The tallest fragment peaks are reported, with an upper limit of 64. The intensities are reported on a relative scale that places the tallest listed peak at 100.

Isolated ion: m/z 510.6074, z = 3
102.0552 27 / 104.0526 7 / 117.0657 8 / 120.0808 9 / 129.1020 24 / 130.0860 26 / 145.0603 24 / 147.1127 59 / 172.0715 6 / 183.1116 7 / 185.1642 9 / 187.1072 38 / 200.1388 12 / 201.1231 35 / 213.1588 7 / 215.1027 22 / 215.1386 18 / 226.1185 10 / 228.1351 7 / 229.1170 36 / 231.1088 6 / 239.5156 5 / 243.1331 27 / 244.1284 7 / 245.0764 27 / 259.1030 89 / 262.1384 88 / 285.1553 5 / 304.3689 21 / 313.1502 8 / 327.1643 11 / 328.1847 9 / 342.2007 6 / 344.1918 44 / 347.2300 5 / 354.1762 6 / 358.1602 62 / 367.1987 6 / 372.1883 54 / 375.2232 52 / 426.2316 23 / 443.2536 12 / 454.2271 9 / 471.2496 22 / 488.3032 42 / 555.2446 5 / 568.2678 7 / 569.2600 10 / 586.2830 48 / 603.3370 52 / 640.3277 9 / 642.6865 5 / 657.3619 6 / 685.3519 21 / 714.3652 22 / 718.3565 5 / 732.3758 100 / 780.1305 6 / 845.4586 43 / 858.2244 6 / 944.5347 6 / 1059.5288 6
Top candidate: SGNIVDVLEDLLDK
Confidence: 99%
Mods: none
Theoretical neutral mass: 1528.7985 Da
Precursor mass error: +1.3 ppm
Cleavages seen: 12 of 13
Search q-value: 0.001
Measured neutral mass: 1528.800 Da
Fragment ions: 147.1127 [y1+], 262.1384 [y2+], 375.2232 [y3+], 488.3032 [y4+], 603.3370 [y5+], 732.3758 [y6+], 845.4586 [y7+], 944.5347 [y8+], 145.0603 [b2+], 259.1030 [b3+], 372.1883 [b4+], 471.2496 [b5+], 586.2830 [b6+], 685.3519 [b7+], 129.1020 [y1-H2O+], 130.0860 [y1-NH3+], 244.1284 [y2-H2O+], 714.3652 [y6-H2O+], 354.1762 [b4-H2O+], 454.2271 [b5-NH3+], 568.2678 [b6-H2O+], 569.2600 [b6-NH3+], 117.0657 [a2+], 231.1088 [a3+], 344.1918 [a4+], 172.0715 [int GN], 185.1642 [int IV-CO], 187.1072 [int VD-CO], 200.1388 [int NI-CO], 201.1231 [int DL-CO], 213.1588 [int IV], 215.1027 [int VD], 215.1386 [int LE-CO], 228.1351 [int NI], 229.1170 [int DL], 243.1331 [int LE], 245.0764 [int ED], 285.1553 [int GNI], 328.1847 [int IVD], 342.2007 [int VLE], 358.1602 [int LED], 102.0552 [Imm-E]

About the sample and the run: Organism(s): Prorocentrum donghaiense. Conditions of this sample: material: cells (field phytoplankton); setting: coastal sea, dinoflagellate bloom area; extract: tryptic peptides, high-pH reversed-phase fraction. The digest was prepared with trypsin. Fragmentation was carried out by HCD, with Q Exactive HF as the instrument.